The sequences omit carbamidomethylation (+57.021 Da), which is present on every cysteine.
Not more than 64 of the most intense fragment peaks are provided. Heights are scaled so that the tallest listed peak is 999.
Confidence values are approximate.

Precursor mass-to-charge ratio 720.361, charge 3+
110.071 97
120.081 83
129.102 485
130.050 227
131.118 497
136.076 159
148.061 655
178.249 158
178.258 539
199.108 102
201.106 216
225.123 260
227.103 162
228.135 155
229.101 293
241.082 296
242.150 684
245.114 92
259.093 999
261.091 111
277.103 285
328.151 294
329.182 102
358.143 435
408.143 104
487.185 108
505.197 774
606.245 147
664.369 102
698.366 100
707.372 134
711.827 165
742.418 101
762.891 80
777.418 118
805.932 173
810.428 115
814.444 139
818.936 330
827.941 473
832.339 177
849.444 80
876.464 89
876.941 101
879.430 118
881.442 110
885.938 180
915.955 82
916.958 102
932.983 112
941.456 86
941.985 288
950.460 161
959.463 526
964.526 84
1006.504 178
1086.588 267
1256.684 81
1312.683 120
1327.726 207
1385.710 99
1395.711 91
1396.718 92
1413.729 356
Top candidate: LQSGSLRLGKSEAPETPMEE
Estimated probability: 99%
Next best: none
Theoretical neutral mass: 2158.0576 Da; Share of listed intensity explained: 63%; Bond coverage: 10 of 19; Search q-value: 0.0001; Order not shown by the fragments: L1-Q2, G4-R7, L8-E12, P14-E15
Assigned peaks:
259.09  y2-18
505.20  y4
242.15  b2
148.06  y1
959.46  y18(2+)
827.94  b16(2+)
358.14  int(PME)
818.94  b16-18(2+)
328.15  int(PET)
229.10  int(PM)
941.99  b18(2+)
277.10  y2
225.12  b2-17
130.05  y1-18
201.11  int(PM-28)
1327.73  b13
1006.50  b19(2+)
832.34  y7
227.10  int(PE)
950.46  y18-18(2+)
606.25  y5
777.42  b15(2+)
932.98  b18-18(2+)
261.09  int(ME)
487.19  y4-18
408.14  y3
664.37  b13(2+)
199.11  int(TP)
329.18  b3
742.42  b7
876.46  b17(2+)
915.96  y17(2+)
1256.68  b12

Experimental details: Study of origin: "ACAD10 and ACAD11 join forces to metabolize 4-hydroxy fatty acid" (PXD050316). The sample derives from Homo sapiens. Sample details: material: cell lysate affinity pull-down; extract: anti-HA pull-down. Proteins were cut into peptides with Glu-C. MS instrument: Orbitrap Fusion Lumos | fragmentation: HCD.